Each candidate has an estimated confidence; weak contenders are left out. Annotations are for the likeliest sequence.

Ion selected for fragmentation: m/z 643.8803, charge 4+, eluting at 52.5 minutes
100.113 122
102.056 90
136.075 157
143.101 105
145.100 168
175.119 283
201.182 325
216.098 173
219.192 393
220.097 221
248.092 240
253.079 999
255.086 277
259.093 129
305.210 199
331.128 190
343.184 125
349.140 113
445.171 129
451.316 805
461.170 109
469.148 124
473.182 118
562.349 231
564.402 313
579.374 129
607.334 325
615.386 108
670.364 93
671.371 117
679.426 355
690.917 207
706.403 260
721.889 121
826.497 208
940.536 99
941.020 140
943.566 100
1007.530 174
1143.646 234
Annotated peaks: 451.316 [y1] | 607.334 [b3] | 706.403 [b4] | 562.349 [y2-NH3] | 690.917 [b7^2] | 305.210 [cleaved tag] | 579.374 [y2] | 940.536 [b11^2] | 102.056 [imm. E]
Sequence: [+304.2054]-SSQVLEK[+304.2054]LEQELQK[+304.2054] isolated at M+1
Confidence: 0.65
Not ruled out: [+304.2054]-SSQVLEK[+304.2054]LEQ[+0.9840]ELQK[+304.2054], probability 0.20
A deamidated peptide is hard to tell from a heavier isotope of the unmodified one.
Protein's organism: Penaeus vannamei

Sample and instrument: This one is from Penaeus vannamei. Recorded for this sample: material: hepatopancreas; treatment: white spot syndrome virus infection; time: 12 h post infection. Protease: trypsin. Acquisition was done on Q Exactive HF.